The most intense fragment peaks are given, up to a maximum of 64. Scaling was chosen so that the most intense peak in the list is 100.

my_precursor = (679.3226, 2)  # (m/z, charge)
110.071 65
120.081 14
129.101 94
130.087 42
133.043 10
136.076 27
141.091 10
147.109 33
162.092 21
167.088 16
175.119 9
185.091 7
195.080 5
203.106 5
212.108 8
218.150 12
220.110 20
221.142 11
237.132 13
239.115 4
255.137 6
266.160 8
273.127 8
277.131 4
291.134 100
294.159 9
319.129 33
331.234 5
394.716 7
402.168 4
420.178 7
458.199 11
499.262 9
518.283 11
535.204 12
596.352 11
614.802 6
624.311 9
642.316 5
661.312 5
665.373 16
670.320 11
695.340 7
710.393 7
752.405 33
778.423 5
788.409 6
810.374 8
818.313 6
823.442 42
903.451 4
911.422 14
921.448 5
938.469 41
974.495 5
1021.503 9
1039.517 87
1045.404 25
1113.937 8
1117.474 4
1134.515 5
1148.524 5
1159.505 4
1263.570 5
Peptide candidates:
* [+26.0157]-EYTDASFTNRK: 50%
Neutral mass: 1356.631 Da
Assignments: 120.081 (immonium F); 129.101 (y1-H2O); 130.087 (y1-NH3); 136.076 (immonium Y); 291.134 (a2); 319.129 (b2); 402.168 (b3-H2O); 420.178 (b3); 535.204 (b4); 665.373 (y5); 670.320 (precursor-H2O++); 752.405 (y6); 823.442 (y7); 921.448 (y8-NH3); 938.469 (y8); 1021.503 (y9-H2O); 1039.517 (y9)

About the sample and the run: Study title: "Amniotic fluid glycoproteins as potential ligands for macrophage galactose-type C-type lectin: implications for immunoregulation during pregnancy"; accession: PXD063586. The biological source of the sample is Homo sapiens. Experimental condition: material: amniotic fluid. Digestion was done with trypsin. Acquisition instrument: Orbitrap Exploris 480.